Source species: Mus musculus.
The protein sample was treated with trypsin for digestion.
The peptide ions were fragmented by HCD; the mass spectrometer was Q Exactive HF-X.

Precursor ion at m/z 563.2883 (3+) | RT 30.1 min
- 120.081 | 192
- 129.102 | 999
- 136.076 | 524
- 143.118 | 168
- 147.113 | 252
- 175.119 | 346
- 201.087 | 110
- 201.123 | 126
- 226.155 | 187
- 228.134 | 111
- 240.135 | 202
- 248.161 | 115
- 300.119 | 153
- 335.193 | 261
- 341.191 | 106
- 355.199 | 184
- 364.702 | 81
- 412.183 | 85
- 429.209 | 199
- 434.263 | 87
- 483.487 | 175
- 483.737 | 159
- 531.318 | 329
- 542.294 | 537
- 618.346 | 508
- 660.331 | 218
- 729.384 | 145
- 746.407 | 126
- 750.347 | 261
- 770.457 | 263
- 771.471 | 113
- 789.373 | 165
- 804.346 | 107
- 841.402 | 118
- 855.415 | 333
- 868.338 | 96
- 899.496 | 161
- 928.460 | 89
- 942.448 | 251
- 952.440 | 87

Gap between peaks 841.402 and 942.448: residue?
The gap equals 101.046 and corresponds to threonine (T), which has a residue mass of 101.048.

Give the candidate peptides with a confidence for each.
NAKDIPSDTQSPVSTK
Match confidence: 99%
Other possibilities: -

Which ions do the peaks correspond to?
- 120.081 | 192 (?)
- 129.102 | 999 (y(1)-H2O)
- 136.076 | 524 (?)
- 143.118 | 168 (?)
- 147.113 | 252 (y(1))
- 175.119 | 346 (?)
- 201.087 | 110 (?)
- 201.123 | 126 (?)
- 226.155 | 187 (?)
- 228.134 | 111 (?)
- 240.135 | 202 (?)
- 248.161 | 115 (y(2))
- 300.119 | 153 (int. PSD)
- 335.193 | 261 (y(3))
- 341.191 | 106 (?)
- 355.199 | 184 (?)
- 364.702 | 81 (y(7)-H2O 2+)
- 412.183 | 85 (b(4)-NH3)
- 429.209 | 199 (b(4))
- 434.263 | 87 (y(4))
- 483.487 | 175 (?)
- 483.737 | 159 (?)
- 531.318 | 329 (y(5))
- 542.294 | 537 (b(5))
- 618.346 | 508 (y(6))
- 660.331 | 218 (?)
- 729.384 | 145 (y(7)-NH3)
- 746.407 | 126 (y(7))
- 750.347 | 261 (?)
- 770.457 | 263 (?)
- 771.471 | 113 (?)
- 789.373 | 165 (?)
- 804.346 | 107 (?)
- 841.402 | 118 (b(8))
- 855.415 | 333 (?)
- 868.338 | 96 (?)
- 899.496 | 161 (?)
- 928.460 | 89 (?)
- 942.448 | 251 (b(9))
- 952.440 | 87 (?)

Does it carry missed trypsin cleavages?
1 missed, following K3.

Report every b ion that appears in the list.
b4, b5, b8 and b9.

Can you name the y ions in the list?
y1, y2, y3, y4, y5, y6 and y7.

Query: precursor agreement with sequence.
Theoretical m/z 563.2881; mass error +0.4 ppm.